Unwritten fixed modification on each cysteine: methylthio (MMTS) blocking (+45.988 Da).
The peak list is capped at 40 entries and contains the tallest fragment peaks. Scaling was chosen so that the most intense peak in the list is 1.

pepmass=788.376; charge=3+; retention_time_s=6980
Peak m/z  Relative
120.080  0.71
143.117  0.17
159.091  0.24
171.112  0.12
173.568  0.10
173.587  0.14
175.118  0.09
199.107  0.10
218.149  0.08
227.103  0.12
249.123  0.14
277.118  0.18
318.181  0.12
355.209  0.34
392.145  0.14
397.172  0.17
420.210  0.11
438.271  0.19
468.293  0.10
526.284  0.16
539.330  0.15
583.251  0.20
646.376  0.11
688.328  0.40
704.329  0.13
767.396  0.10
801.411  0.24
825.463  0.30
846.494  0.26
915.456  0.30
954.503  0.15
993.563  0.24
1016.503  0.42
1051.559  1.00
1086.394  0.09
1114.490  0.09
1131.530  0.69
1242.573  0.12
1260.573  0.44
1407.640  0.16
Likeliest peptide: VFIMDSCDELIPEYLNFIR - 90%
Modifications: only the fixed ones
Molecular formula: C107H163N23O31S3
Intensity explained: 27%
Backbone bonds with an ion: 5 of 18
Taxon: Mus musculus
Neutral mass: 2362.106 Da
Order not shown by the fragments: V1-E9, Y14-I18
Fragment matches: 120.080 imm. F, 175.118 y1, 526.284 y8++, 825.463 y6, 954.503 y7, 1051.559 y8, 1086.394 b9

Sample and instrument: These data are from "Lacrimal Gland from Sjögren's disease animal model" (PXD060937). Sample origin: Mus musculus. Recorded for this sample: material: lacrimal gland; strain: NOR/LtJ (NOD-derived); health: Sjögren's disease model (dry eye); time: 38 weeks of age; extract: urea lysate, S-Trap tryptic digest. Enzyme used for proteolysis: trypsin. The instrument was Orbitrap Fusion ETD, and the fragmentation method was HCD.